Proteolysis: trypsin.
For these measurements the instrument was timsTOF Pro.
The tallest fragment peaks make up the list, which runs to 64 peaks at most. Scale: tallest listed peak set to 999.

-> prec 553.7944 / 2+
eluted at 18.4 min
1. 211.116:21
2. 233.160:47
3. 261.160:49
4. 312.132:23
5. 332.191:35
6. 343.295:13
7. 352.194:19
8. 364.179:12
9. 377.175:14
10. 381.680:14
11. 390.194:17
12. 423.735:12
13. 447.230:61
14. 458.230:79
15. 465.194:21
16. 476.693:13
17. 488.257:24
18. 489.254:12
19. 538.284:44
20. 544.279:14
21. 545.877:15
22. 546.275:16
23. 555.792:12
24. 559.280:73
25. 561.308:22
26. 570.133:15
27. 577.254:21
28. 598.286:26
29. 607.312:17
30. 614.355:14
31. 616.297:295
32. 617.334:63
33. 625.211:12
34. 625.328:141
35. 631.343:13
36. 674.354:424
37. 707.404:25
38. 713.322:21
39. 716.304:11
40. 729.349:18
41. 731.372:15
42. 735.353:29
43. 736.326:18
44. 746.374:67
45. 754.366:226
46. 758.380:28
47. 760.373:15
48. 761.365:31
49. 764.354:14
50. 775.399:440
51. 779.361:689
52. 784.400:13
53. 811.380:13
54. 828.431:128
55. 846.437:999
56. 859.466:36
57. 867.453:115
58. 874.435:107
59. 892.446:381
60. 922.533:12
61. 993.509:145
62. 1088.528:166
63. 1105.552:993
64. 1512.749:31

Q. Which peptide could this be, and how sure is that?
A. IFATGGITNGR
Probability correct: 0.99
Other possibilities: n/a

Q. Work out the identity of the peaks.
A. 846.437 = y9 | 775.399 = y8 | 674.354 = y7 | 993.509 = y10 | 828.431 = y9-H2O | 617.334 = y6 | 447.230 = y4 | 261.160 = b2 | 233.160 = a2 | 332.191 = b3 | 758.380 = y8-NH3 | 488.257 = y10-H2O++

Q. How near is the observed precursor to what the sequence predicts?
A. Against the calculated m/z of 553.8013, the error is -12.4 ppm.

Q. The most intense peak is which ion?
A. The ion y9 gives the peak at m/z 846.437; it corresponds to the last 9 residues (ATGGITNGR), charge 1+.

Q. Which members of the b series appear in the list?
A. b2 and b3.